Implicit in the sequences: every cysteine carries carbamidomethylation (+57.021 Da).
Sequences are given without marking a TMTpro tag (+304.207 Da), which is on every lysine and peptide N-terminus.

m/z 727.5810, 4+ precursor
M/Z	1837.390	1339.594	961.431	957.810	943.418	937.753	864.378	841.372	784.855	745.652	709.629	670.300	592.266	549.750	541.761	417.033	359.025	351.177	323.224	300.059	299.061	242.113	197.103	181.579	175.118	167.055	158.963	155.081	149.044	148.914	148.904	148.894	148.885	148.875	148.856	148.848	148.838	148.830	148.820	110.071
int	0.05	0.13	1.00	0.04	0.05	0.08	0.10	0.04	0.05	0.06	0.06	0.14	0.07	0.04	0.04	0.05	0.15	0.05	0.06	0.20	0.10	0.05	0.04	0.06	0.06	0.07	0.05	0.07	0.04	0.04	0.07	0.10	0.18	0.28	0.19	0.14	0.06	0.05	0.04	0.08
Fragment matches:
| m/z | ion |
|---|---|
| 110.07 | Imm-H |
| 155.08 | internal PG |
| 175.12 | y1 |
| 242.11 | internal PGS |
| 549.75 | y11++ |
| 592.27 | y6 |
| 670.30 | y14++ |
| 864.38 | y9 |
| 943.42 | y10-H2O |
| 961.43 | y10 |
| 1339.59 | y14 |
First choice: PGSGSSSGSSNSGSQPGSHPGSQSGSGER (tentative, 60%) or none of these (tentative, 40%)

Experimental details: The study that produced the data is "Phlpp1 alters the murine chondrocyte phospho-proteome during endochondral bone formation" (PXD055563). The analysed material came from Mus musculus. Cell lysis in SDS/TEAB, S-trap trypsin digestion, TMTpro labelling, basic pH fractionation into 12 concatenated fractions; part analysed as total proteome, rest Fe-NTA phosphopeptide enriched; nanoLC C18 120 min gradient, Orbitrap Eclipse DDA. Conditions of this sample: material: chondrocytes; extract: total protein (unenriched); fraction: 12. The protease here was trypsin.